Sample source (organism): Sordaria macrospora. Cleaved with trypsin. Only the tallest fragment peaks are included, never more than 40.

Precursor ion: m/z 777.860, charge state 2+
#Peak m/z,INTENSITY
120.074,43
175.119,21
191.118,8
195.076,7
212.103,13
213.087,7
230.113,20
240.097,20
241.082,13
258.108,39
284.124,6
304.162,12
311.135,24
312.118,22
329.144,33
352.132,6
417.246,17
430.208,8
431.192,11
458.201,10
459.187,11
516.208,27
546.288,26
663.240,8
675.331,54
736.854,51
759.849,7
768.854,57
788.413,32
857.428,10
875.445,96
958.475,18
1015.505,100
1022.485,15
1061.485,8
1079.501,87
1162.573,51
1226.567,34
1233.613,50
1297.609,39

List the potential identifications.
QEAFGM(+15.99)SIEELER (99%)

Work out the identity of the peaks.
{"175.119": "y(1)", "304.162": "y(2)", "417.246": "y(3)", "546.288": "y(4)", "675.331": "y(5)", "788.413": "y(6)", "875.445": "y(7)", "1022.485": "y(8)", "1079.501": "y(9)", "1226.567": "y(10)", "1297.609": "y(11)", "258.108": "b(2)", "329.144": "b(3)", "857.428": "y(7)-18", "1015.505": "y(9)-64", "1061.485": "y(9)-18", "1162.573": "y(10)-64", "1233.613": "y(11)-64", "240.097": "b(2)-18", "241.082": "b(2)-17", "311.135": "b(3)-18", "312.118": "b(3)-17", "458.201": "b(4)-18", "459.187": "b(4)-17", "516.208": "b(5)-17", "663.240": "b(6)-17", "230.113": "a(2)", "768.854": "parent-18^2+", "352.132": "internal FGM(+15.99)"}